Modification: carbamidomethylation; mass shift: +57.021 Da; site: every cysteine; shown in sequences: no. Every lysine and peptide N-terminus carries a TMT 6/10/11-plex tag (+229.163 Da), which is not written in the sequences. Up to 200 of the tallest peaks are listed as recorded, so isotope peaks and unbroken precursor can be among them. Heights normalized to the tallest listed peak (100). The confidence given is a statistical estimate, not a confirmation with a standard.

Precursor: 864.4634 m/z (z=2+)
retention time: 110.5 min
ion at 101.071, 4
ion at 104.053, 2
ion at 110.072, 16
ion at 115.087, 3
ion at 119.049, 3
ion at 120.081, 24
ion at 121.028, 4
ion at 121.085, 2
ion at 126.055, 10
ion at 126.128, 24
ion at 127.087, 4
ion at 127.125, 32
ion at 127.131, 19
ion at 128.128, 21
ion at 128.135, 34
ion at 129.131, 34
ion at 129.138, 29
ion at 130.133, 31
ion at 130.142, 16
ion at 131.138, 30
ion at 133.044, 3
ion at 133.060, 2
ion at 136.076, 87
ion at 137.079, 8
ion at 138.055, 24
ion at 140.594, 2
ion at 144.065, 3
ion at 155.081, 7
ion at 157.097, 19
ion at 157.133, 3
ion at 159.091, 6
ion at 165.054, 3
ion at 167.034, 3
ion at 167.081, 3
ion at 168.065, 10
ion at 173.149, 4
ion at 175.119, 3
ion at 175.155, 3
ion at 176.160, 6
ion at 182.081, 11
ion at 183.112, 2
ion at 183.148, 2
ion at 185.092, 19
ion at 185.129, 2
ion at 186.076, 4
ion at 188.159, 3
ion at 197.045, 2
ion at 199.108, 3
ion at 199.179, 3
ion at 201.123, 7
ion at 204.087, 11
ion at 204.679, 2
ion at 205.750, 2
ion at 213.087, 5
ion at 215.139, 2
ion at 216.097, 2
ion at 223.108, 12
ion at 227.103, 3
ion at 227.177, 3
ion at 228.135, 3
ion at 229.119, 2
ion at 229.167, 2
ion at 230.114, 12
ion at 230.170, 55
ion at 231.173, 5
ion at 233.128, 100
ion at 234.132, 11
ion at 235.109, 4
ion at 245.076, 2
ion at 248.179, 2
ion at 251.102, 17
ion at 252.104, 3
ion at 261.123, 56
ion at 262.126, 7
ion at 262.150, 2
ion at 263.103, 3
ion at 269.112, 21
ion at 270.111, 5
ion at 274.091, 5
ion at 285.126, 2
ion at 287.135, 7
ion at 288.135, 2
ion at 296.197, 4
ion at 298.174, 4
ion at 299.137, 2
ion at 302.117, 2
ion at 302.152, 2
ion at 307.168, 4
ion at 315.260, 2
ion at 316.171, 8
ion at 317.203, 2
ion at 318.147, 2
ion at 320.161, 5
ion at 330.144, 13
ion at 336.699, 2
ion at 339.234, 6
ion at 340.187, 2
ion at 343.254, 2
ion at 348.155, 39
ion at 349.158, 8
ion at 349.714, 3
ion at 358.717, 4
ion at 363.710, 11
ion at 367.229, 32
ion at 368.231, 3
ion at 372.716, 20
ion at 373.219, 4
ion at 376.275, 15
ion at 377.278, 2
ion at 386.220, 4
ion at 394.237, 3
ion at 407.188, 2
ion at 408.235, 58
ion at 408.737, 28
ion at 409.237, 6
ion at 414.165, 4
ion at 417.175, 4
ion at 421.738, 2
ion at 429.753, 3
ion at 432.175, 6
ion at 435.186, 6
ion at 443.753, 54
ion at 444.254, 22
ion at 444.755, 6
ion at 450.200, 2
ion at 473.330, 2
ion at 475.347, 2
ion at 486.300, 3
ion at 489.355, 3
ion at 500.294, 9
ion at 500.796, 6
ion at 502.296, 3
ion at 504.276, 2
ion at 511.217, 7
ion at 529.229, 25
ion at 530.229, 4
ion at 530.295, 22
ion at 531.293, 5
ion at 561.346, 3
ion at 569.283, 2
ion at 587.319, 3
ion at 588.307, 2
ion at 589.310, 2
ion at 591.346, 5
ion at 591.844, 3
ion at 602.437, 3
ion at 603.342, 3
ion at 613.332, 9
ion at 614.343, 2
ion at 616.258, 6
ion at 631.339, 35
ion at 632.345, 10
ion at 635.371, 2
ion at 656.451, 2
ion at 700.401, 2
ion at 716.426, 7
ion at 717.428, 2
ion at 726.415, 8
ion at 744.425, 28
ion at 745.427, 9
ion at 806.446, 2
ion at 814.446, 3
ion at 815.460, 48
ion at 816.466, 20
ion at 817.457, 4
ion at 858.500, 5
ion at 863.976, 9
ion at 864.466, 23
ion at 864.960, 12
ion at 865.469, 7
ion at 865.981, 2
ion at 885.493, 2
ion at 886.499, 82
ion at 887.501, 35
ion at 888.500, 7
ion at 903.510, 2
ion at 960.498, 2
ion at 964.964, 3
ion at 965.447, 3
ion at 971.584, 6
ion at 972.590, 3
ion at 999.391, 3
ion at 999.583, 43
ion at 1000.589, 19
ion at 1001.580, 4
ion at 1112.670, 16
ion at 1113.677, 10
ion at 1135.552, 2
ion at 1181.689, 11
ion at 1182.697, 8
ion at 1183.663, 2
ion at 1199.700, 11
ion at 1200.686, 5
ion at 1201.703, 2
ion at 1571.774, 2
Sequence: HYTIAALLSPYSY (near certain)
PTMs: only the fixed ones
Elemental formula: C80[13C]4H123N16[15N]O22
Theoretical neutral mass: 1726.9133 Da
Precursor error: -0.6 ppm
Intensity explained: 74%
Cleavages seen: 12 of 12
Cleavage: one end was not made by the enzyme
Residues the ladder does not order: none
Peak identities:
y1: 182.08
y2: 269.11
y3: 432.18
y4: 529.23
y5: 616.26
b1: 367.23
b2: 530.30
b3: 631.34
b4: 744.43
b5: 815.46
b6: 886.50
b6(2+): 443.75
b7: 999.58
b7(2+): 500.29
b8: 1112.67
b9: 1199.70
y2-18: 251.10
y3-18: 414.17
y4-18: 511.22
b3-18: 613.33
b4-18: 726.42
b9-18: 1181.69
b9-18(2+): 591.35
a1: 339.23
a2: 502.30
a3: 603.34
a4: 716.43
a6: 858.50
a7: 971.58
parent(2+): 864.47
SP-28 internal: 157.10
IA-28 internal: 157.13
SP-18 internal: 167.08
LS-18 internal: 183.11
SP internal: 185.09
IA internal: 185.13
LL-28 internal: 199.18
LS internal: 201.12
TI internal: 215.14
LL internal: 227.18
PY-28 internal: 233.13
PY internal: 261.12
LSP internal: 298.17
SPY-18 internal: 330.14
SPY internal: 348.16
SPYS internal: 435.19
Imm-H: 110.07
Imm-Y: 136.08
cleaved tag: 230.17
tag reporter: 126.13
tag reporter: 127.13
tag reporter: 127.13
tag reporter: 128.13
tag reporter: 128.14
tag reporter: 129.13
tag reporter: 129.14
tag reporter: 130.13
tag reporter: 130.14
tag reporter: 131.14
Imm-Y iso1: 137.08
cleaved tag iso1: 231.17
PY-28 internal iso1: 234.13
y2-18 iso1: 252.10
PY internal iso1: 262.13
SPY internal iso1: 349.16
b1 iso1: 368.23
b6(2+) iso1: 444.25
b6(2+) iso2: 444.76
b7(2+) iso1: 500.80
y4 iso1: 530.23
b9-18(2+) iso1: 591.84
b3 iso1: 632.35
a4 iso1: 717.43
b4 iso1: 745.43
b5 iso1: 816.47
parent(2+) iso1: 864.96
parent(2+) iso2: 865.47
b6 iso1: 887.50
b6 iso2: 888.50
a7 iso1: 972.59
b7 iso1: 1000.59
b8 iso1: 1113.68
b9-18 iso1: 1182.70

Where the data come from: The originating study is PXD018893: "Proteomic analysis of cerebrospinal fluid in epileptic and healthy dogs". Organism(s): Canis lupus familiaris. The sample: material: cerebrospinal fluid. Proteins were digested with trypsin. Source instrument: Q Exactive Plus.